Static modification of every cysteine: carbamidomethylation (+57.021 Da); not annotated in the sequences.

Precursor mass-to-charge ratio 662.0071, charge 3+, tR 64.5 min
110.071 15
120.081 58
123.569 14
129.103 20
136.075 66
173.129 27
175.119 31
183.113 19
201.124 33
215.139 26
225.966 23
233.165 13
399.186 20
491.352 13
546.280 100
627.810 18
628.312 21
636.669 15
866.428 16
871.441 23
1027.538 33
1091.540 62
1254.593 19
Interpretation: LSESLSLYPQFM[+15.9949]FHLR
Certainty: strong
Modified residues: oxidation on M12
Elemental formula: C92H138N22O25S
Intensity explained: 74%
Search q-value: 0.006
Observed mass: 1982.999 Da
Peaks accounted for: 110.071: immonium H; 120.081: immonium F; 136.075: immonium Y; 173.129: a2; 175.119: y1; 183.113: b2-H2O; 201.124: b2; 399.186: b4-H2O; 546.280: y8²⁺; 627.810: y9²⁺; 628.312: y9²⁺ M+1; 866.428: y6; 1091.540: y8; 1254.593: y9

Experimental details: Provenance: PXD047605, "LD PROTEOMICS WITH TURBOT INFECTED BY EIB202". The biological source of the sample is Scophthalmus maximus. Recorded for this sample: material: liver lipid droplets; time: 48 hours post-injection; treatment: PBS injection (control). The peptides result from digestion with trypsin. The instrument was Q Exactive HF, and the fragmentation method was HCD.